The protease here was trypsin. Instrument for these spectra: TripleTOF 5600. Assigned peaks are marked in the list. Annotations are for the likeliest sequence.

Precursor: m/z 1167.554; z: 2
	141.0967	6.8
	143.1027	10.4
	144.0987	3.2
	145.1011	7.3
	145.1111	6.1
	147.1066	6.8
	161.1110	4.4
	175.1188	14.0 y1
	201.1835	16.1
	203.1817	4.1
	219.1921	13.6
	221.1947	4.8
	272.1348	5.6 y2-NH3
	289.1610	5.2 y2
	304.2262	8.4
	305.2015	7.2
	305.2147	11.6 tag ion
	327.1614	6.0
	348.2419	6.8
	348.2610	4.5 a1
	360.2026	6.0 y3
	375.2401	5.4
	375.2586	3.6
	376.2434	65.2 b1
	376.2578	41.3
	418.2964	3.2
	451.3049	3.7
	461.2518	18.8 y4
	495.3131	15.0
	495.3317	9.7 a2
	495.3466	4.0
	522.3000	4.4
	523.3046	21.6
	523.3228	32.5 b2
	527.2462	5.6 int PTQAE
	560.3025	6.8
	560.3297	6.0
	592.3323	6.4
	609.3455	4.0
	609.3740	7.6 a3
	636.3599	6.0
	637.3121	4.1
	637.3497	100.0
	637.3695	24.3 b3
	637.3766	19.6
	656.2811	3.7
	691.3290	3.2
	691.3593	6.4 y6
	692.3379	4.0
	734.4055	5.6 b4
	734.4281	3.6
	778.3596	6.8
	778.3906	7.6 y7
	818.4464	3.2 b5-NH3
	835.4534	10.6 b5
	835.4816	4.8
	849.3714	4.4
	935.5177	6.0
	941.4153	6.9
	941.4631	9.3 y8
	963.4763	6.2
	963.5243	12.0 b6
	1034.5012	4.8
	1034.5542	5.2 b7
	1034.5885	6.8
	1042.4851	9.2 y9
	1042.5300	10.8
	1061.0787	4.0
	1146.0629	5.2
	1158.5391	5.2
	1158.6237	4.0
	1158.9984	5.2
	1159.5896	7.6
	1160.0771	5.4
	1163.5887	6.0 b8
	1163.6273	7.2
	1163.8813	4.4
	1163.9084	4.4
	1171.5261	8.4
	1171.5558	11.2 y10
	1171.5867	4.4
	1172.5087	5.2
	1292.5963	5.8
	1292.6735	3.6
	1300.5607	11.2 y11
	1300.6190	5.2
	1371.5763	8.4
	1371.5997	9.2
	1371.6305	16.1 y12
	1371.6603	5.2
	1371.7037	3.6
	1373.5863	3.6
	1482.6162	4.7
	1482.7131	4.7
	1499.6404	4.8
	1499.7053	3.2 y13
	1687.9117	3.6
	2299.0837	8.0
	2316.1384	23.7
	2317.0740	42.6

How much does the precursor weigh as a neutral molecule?
Evaluating 2 × (m/z − 1.00728) gives 2333.093 Da.

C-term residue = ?
Arginine, symbol R.

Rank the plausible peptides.
(itraq8)-AFNPTQAEETYSMVTANR
Match probability: 0.99

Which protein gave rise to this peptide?
Photosystem II D2 protein (DS421_19g655850, A0A6B9V8M8), residues 235 to 252; number of other genes with the same peptide: 6.

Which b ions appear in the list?
b1, b2, b3, b4, b5, b6, b7 and b8.

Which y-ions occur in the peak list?
y1, y2, y3, y4, y6, y7, y8, y9, y10, y11, y12 and y13.

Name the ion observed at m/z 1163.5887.
The peak at m/z 1163.5887 is assigned to b8, which represents the first 8 residues (AFNPTQAE), charge 1+.